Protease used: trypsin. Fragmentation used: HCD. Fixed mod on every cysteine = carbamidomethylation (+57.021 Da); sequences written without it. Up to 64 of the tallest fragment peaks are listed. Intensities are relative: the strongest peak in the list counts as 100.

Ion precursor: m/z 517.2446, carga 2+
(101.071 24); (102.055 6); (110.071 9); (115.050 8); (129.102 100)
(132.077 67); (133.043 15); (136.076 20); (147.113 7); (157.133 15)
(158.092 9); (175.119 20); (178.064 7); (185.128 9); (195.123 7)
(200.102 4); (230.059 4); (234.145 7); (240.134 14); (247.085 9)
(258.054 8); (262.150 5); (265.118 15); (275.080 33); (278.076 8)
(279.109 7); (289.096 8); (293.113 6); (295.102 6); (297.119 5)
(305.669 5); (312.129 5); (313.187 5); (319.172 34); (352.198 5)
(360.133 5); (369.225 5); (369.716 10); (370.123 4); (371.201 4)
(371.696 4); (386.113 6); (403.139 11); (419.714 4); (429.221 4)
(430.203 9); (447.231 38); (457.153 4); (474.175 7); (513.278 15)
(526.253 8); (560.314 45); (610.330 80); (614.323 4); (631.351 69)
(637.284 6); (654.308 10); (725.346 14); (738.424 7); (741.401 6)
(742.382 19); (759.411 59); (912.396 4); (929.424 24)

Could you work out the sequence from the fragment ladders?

A neutral mass of 1032.475 Da follows from the precursor at m/z 517.2446 with charge 2+.

The y-ion series, read from the C-terminus, with a start of 19.018 (water plus a proton):
y1 175.119: +156.101 = R
y2 262.150: +87.031 = S
y3 319.172: +57.022 = G
y4 447.231: +128.059 = Q
y5 560.314: +113.083 = L/I
y6 631.351: +71.037 = A
y7 759.411: +128.060 = Q
Delta mass, final y ion to intact peptide (MH+): 274.07 = tentatively C(+57.02) + N, order unknown

Reading the b ions from the N-terminus, with a proton (1.007) as the start:
b2 275.080: +274.073 = tentatively C(+57.02) + N, order unknown
b3 403.139: +128.059 = Q
b4 474.175: +71.036 = A

These singly charged ions give only part of the sequence: [274.073 Da]QALQGSR. L = Leu or Ile.

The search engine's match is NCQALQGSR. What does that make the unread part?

- NC[+57.0215]: calculated 274.074, observed 274.073
Calculated mass 1032.477 Da; observed 1032.475 Da.

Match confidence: 0.99
Fragment matches:
631.351 → y6
759.411 → y7
560.314 → y5
447.231 → y4
319.172 → y3
275.080 → b2
101.071 → immonium Q
175.119 → y1
742.382 → y7-NH3
133.043 → immonium C(cam)
157.133 → internal AL-CO
403.139 → b3
185.128 → internal AL
158.092 → y1-NH3
247.085 → a2
430.203 → y4-NH3
258.054 → b2-NH3
289.096 → internal CQ
474.175 → b4
386.113 → b3-NH3
741.401 → y7-H2O
360.133 → internal CQA
313.187 → internal QAL
262.150 → y2
200.102 → internal QA
429.221 → y4-H2O
371.201 → y7-H2O 2+
614.323 → y6-NH3
371.696 → y7-NH3 2+
457.153 → b4-NH3